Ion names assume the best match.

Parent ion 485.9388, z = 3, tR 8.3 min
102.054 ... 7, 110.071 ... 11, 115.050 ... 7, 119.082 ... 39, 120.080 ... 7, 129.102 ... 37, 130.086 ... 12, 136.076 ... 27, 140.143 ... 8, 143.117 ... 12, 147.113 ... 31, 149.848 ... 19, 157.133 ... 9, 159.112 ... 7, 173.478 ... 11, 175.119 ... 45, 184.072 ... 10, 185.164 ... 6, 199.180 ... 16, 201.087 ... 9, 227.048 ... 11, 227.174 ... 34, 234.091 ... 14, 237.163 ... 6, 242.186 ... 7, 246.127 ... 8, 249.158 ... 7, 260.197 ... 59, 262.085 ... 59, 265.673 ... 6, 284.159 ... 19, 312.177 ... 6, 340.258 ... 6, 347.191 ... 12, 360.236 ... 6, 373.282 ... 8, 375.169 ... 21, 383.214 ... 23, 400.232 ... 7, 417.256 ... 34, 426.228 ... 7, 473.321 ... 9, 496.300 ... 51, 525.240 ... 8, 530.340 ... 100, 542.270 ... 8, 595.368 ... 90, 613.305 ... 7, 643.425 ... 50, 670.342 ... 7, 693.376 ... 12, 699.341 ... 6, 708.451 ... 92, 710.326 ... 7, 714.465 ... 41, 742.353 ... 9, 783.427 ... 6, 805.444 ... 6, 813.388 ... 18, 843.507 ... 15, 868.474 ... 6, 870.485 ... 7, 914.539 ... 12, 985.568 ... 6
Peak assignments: 102.054 Imm-E | 175.119 y1 | 265.673 y3²⁺ | 400.232 y2-NH3 | 417.256 y2 | 525.240 b4-NH3 | 530.340 y3 | 542.270 b4 | 613.305 b5 | 643.425 y4 | 714.465 y5 | 742.353 b6 | 813.388 b7 | 843.507 y6 | 914.539 y7 | 985.568 y8
Candidate: NNK(+114.04)AAEAILK(+114.04)R - 0.65

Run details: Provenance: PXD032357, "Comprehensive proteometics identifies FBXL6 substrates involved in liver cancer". Sample organism: Mus musculus. The sample: material: liver tissue; health: tumour-adjacent tissue. Proteins were cut into peptides with trypsin. MS/MS on Orbitrap Fusion, fragmentation by HCD.